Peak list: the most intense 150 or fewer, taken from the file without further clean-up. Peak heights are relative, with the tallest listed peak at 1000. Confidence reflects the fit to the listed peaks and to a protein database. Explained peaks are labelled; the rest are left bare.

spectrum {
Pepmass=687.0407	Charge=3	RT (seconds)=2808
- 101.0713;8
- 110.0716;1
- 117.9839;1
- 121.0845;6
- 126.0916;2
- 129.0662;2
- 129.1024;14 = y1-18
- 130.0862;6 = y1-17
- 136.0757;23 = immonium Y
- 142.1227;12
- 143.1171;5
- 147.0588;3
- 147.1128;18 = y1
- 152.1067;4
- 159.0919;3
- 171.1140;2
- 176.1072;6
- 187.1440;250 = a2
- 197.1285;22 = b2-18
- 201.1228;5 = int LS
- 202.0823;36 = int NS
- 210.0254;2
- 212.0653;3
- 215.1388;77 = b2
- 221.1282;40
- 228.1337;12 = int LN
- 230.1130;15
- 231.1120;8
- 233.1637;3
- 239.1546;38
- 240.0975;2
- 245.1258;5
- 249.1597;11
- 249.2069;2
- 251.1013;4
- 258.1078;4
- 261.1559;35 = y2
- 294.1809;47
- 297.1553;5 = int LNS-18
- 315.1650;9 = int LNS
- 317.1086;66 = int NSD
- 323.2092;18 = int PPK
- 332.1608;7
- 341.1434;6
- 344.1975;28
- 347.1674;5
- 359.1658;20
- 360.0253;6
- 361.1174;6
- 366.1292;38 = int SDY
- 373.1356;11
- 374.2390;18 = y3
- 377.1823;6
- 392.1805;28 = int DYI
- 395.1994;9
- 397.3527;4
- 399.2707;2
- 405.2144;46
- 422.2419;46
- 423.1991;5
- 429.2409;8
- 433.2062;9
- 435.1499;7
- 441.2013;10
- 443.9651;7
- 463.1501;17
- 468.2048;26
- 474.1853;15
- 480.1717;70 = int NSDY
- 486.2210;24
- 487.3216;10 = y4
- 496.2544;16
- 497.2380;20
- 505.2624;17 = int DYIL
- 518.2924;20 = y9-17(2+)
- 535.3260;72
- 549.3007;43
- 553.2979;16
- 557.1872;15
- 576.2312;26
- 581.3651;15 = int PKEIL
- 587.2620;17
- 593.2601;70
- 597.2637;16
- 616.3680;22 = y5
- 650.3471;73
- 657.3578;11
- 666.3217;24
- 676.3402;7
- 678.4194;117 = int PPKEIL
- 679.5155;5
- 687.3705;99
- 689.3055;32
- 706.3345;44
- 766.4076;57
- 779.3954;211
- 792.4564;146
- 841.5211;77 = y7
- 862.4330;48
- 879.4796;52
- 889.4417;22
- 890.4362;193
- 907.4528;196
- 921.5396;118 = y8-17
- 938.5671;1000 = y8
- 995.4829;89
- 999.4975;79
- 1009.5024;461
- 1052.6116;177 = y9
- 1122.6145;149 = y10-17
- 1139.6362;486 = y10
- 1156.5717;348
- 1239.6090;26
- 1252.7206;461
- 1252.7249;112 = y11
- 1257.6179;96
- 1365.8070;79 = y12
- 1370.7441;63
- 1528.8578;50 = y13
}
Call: TLNSDYILSNPPKEILNK
Chance of being right: 0.99
Could also be: n/a
Modified residues: none
Formula: C92H151N23O30
Explained intensity: 46%
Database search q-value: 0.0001
Protein: Small ribosomal subunit protein uS2c (rps2, A0A218N8X3)
Location: 610-627
Taxon: Chlamydomonas reinhardtii
Stretches of unproven order: T1-L2, N3-D5, P12-K13

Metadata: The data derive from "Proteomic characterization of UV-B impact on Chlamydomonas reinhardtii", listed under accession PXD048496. Sample source (organism): Chlamydomonas reinhardtii. Recorded for this sample: material: cells, membrane-enriched pellet; treatment: UV-B; time: 16 h; medium: High Salt Medium. Proteins were subjected to digestion with trypsin. The instrument used was Q Exactive HF.